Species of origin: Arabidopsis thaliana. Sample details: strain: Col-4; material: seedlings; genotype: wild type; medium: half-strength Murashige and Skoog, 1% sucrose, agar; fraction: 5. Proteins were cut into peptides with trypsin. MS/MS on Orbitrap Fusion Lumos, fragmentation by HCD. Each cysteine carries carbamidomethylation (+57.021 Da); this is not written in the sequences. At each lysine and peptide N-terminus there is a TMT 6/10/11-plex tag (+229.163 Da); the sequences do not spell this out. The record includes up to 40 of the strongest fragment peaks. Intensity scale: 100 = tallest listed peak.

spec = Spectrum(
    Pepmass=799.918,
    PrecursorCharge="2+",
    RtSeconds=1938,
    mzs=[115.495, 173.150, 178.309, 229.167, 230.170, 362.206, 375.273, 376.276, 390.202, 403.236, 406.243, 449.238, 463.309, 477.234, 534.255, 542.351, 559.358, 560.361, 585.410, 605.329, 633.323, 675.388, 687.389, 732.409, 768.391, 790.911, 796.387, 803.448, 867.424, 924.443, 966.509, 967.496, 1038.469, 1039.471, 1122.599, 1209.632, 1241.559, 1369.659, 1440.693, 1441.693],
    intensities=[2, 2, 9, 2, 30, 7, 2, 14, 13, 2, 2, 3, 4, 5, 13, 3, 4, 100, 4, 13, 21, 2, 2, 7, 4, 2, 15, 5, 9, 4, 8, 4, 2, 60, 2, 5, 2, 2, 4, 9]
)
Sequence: CSGVYAGDPSK
Match confidence: 0.99
Mods: only the fixed ones; Elemental formula: C63[13C]8H113N15[15N]2O22S; Theoretical neutral mass: 1597.8176 Da; Matched intensity: 87%; Bonds covered: 10 of 10; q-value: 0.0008; Precursor neutral mass: 1597.821 Da; Peptide ends: one end was not made by the enzyme
Explained peaks:
* 230.170 = intact tag
* 362.206 = a1
* 376.276 = y1
* 390.202 = b1
* 449.238 = a2
* 463.309 = y2
* 477.234 = b2
* 534.255 = b3
* 542.351 = y3-H2O
* 560.361 = y3
* 605.329 = a4
* 633.323 = b4
* 675.388 = y4
* 732.409 = y5
* 768.391 = a5
* 790.911 = p-H2O(2+)
* 796.387 = b5
* 803.448 = y6
* 867.424 = b6
* 924.443 = b7
* 966.509 = y7
* 1039.471 = b8
* 1122.599 = y9
* 1209.632 = y10